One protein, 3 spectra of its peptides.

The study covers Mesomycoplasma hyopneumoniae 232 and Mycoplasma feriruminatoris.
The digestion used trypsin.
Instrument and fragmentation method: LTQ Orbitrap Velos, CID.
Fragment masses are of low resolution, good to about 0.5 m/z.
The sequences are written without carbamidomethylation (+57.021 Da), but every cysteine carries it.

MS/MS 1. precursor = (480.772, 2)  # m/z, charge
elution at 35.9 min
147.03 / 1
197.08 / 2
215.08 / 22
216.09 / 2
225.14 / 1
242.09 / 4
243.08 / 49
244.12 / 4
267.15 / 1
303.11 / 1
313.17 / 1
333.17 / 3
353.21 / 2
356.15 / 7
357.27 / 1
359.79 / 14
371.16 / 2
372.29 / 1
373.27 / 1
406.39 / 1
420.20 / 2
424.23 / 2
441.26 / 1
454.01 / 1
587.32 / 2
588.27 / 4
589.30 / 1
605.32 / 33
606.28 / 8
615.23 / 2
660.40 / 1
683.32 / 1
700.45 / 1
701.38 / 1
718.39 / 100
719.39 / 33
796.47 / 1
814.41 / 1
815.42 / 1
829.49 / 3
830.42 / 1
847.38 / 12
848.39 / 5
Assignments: y3 = 333.17 | y6 = 605.32 | y7 = 718.39 | y7++ = 359.79 | y8 = 847.38 | y8++ = 424.23 | b2 = 243.08 | b3 = 356.15 | y6-H2O = 587.32 | y6-NH3 = 588.27 | y8-H2O = 829.49 | a2 = 215.08 | b3 isotope = 357.27 | y6-NH3 isotope = 589.30 | y6 isotope = 606.28 | y7 isotope = 719.39 | y8 isotope = 848.39
Call: IEIQGSSVK
Match confidence: 0.99

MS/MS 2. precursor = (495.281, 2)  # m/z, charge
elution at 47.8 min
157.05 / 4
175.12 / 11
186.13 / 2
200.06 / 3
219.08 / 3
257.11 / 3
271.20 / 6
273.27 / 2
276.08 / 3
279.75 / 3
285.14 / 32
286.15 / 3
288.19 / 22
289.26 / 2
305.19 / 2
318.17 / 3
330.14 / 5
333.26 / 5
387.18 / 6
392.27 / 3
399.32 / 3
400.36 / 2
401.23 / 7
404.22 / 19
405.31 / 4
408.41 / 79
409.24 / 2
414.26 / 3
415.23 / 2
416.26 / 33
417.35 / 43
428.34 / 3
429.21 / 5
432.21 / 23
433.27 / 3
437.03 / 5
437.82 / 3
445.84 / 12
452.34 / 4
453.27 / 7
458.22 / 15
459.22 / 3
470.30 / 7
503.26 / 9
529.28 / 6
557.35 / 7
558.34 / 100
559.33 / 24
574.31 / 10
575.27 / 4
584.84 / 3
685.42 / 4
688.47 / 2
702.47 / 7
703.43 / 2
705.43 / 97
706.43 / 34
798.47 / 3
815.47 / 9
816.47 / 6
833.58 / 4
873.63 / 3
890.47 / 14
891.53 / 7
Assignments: y1 = 175.12 | y2 = 288.19 | y3 = 416.26 | y5 = 558.34 | y6 = 705.43 | y7++ = 417.35 | y8 = 890.47 | y8++ = 445.84 | b2 = 157.05 | b3 = 285.14 | b4 = 432.21 | b5 = 503.26 | b6 = 574.31 | b7 = 702.47 | b8 = 815.47 | y2-NH3 = 271.20 | y3-NH3 = 399.32 | y4-NH3 = 470.30 | y6-NH3 = 688.47 | b4-H2O = 414.26 | b6-NH3 = 557.35 | b7-NH3 = 685.42 | b8-NH3 = 798.47 | a3 = 257.11 | a4 = 404.22 | b4 isotope = 433.27 | y5 isotope = 559.33 | b6 isotope = 575.27 | b7 isotope = 703.43 | y6 isotope = 706.43 | y8 isotope = 891.53
Call: VGQFAAQIR
Match confidence: 0.99

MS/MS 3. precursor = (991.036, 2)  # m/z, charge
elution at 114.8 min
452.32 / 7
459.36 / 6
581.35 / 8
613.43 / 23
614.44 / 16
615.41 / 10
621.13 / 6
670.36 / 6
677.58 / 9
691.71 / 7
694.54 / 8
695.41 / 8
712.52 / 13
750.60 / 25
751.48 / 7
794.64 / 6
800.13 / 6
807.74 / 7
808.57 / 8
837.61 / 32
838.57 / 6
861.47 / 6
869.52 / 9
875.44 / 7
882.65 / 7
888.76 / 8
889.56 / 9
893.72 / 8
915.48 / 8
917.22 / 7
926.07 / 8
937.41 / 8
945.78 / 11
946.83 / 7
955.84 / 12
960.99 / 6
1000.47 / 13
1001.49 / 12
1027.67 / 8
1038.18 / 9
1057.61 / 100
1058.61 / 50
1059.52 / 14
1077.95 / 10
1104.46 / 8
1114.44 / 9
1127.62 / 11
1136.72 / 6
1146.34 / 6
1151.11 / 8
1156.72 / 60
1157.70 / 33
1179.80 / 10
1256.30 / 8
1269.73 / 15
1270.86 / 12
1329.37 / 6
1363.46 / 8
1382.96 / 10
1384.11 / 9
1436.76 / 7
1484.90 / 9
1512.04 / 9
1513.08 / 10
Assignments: y5 = 613.43 | y6 = 750.60 | y7 = 837.61 | y8 = 1000.47 | y9 = 1057.61 | y10 = 1156.72 | y11 = 1269.73 | y12 = 1382.96 | y13 = 1512.04 | y15++ = 869.52 | b6 = 712.52 | b4-H2O = 452.32 | b5-H2O = 581.35 | b6-H2O = 694.54 | b7-H2O = 807.74 | b7-NH3 = 808.57 | b10-NH3 = 1127.62 | y6 isotope = 751.48 | y7 isotope = 838.57 | y9 isotope = 1058.61 | y10 isotope = 1157.70 | y11 isotope = 1270.86 | y12 isotope = 1384.11
Call: ENLIELLVGYSHPVEIR
Match confidence: 0.90

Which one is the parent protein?
50S ribosomal protein L6 (rpl6, Q601J9, Mesomycoplasma hyopneumoniae).

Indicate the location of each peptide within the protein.
IEIQGSSVK (17-25), ENLIELLVGYSHPVEIR (100-116), VGQFAAQIR (141-149).

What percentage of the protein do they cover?
35 of 179 amino acid residues (20%).